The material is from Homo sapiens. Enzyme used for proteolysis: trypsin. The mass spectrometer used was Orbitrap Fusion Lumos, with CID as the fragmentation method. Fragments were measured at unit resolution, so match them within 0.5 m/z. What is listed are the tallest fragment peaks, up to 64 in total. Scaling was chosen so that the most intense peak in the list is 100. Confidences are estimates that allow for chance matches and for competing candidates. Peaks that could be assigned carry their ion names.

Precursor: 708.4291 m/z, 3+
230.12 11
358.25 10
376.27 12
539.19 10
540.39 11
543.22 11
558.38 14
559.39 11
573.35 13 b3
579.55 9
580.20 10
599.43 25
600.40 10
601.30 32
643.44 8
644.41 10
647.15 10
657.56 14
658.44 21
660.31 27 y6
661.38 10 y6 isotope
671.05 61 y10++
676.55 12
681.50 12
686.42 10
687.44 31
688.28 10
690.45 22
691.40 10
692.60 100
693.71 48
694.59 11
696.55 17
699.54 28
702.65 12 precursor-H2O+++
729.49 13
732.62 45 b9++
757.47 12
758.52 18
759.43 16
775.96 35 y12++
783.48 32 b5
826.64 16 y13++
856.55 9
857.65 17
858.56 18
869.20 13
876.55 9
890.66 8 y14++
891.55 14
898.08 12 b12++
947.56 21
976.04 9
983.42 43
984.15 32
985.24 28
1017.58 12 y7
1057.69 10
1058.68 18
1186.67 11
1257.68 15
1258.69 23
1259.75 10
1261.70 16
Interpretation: (+229.16)-NQTPLPLIK(+229.16)PYAGPR, probability 99%
Elemental formula: C93[13C]8H165N23[15N]2O24; Matched intensity: 23%; Bond coverage: 7 of 14; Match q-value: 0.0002; Protein's organism: Homo sapiens; Measured neutral mass: 2122.265 Da